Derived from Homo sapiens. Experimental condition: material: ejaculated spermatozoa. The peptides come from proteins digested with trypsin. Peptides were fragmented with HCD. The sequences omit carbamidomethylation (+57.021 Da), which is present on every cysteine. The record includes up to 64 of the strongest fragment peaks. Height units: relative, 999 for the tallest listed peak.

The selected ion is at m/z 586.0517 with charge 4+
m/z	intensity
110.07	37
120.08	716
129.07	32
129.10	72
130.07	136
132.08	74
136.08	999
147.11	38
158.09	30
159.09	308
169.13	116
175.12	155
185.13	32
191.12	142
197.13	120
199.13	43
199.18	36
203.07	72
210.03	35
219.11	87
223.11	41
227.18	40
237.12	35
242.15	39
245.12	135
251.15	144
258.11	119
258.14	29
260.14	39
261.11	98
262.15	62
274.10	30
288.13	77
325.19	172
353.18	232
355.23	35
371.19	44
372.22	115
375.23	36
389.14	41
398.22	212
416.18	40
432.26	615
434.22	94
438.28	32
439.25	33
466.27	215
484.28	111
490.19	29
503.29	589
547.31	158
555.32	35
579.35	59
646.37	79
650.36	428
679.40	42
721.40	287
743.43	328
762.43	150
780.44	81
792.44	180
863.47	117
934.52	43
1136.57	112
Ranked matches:
1) EGALLLASYTWSDAAAAFAGLSR (confident, 99%)
Modifications: none
Calculated monoisotopic mass: 2340.1750 Da
Matched intensity: 71%
Cleavages seen: 14 of 22
Protein: L-amino-acid oxidase (IL4I1, Q96RQ9)
Residues: 390-412
Measured neutral mass: 2340.178 Da
Peak identities: 136.08 imm Y; 120.08 imm F; 432.26 y(4); 503.29 y(5); 650.36 y(6); 159.09 imm W; 721.40 y(7); 353.18 b(4)-H2O; 466.27 b(5)-H2O; 792.44 y(8); 175.12 y(1); 191.12 internal AF-CO; 245.12 y(2)-NH3; 258.11 b(3); 863.47 y(9); 1136.57 y(12); 484.28 b(5); 219.11 internal AF; 288.13 internal TW; 203.07 internal SD; 262.15 y(2); 579.35 b(6)-H2O; 371.19 b(4); 934.52 y(10); 389.14 internal WSD; 227.18 internal LL; 242.15 internal GAL; 260.14 internal TW-CO; 199.18 internal LL-CO; 375.23 y(3); 355.23 internal GALL; 185.13 internal AL; 129.07 internal GA; 274.10 internal SDA; 158.09 y(1)-NH3; 258.14 internal GLS